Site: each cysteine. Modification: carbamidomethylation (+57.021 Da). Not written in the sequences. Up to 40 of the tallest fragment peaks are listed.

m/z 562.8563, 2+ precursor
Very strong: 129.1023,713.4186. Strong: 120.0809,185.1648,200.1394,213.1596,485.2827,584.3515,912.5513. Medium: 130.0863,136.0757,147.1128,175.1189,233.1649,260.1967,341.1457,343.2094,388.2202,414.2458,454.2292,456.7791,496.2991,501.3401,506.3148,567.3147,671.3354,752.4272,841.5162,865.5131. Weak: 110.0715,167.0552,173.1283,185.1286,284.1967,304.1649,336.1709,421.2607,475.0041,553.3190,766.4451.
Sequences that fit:
- LVAKPDQLIK 0.99
Modifications: none
Explained intensity: 68%
Backbone bonds with an ion: 8 of 9
Identified fragments:
| m/z | ion |
|---|---|
| 129.10 | y1-H2O |
| 130.09 | y1-NH3 |
| 147.11 | y1 |
| 185.16 | a2 |
| 200.14 | int AK |
| 213.16 | b2 |
| 260.20 | y2 |
| 284.20 | b3 |
| 341.15 | int PDQ |
| 421.26 | y7++ |
| 454.23 | int PDQL |
| 456.78 | y8++ |
| 501.34 | y4 |
| 506.31 | y9++ |
| 567.31 | int PDQLI |
| 713.42 | y6 |
| 752.43 | b7 |
| 841.52 | y7 |
| 865.51 | b8 |
| 912.55 | y8 |

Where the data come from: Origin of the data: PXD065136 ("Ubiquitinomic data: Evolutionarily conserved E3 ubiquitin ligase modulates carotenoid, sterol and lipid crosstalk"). The sample was obtained from Phaffia rhodozyma. Recorded for this sample: strain: CBS 6938; genotype: wild type; material: cells; time: 12 h culture; extract: K-ε-GG ubiquitin remnant peptide enrichment. Digestion of the proteins employed trypsin. Acquired on Q Exactive HF-X with HCD.